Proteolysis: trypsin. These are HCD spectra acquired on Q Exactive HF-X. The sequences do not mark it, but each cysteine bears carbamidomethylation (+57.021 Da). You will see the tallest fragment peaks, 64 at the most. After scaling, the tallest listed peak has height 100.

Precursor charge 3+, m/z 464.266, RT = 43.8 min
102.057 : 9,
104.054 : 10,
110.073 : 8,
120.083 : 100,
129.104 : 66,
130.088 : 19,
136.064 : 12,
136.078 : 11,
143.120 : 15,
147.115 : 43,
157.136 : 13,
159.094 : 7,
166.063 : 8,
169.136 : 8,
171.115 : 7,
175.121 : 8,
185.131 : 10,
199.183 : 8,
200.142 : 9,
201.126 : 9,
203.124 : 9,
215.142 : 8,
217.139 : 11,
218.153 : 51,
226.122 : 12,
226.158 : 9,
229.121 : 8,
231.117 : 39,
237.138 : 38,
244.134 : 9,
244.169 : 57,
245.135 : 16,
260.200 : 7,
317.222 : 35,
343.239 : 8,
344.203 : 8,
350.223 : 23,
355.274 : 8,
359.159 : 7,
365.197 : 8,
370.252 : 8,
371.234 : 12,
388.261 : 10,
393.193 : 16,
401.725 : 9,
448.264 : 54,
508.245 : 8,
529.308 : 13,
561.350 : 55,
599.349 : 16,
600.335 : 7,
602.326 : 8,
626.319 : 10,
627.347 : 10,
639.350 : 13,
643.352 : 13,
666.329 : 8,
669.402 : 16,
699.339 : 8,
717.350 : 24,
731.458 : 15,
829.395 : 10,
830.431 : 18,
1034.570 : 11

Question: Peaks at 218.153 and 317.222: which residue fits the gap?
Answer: The step is 99.069; valine (V) has residue mass 99.068 and matches it.

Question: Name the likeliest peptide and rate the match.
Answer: IDKDTSGLLMVAK
Probability correct: 0.99

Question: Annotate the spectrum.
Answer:
immonium M: 104.05
y1-H2O: 129.10
y1-NH3: 130.09
y1: 147.12
y2-H2O: 200.14
a2: 201.13
y2: 218.15
b2: 229.12
y3: 317.22
internal LMV: 344.20
internal DKD: 359.16
internal SGLL: 371.23
y4: 448.26
y5: 561.35
y12 2+: 639.35
b7-H2O: 699.34
b7: 717.35
y7: 731.46
b8: 830.43
y10: 1034.57

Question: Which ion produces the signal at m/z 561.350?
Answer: m/z 561.350 is labelled y5, which refers to the last 5 residues (LMVAK), charge 1+.

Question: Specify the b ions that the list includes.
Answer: b2, b7 and b8.

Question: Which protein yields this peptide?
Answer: Pseudouridine synthase (MX635_05320, A0AAW8R7Y0, Carnobacterium divergens), residues 136 to 148; number of other genes with the same peptide: 3.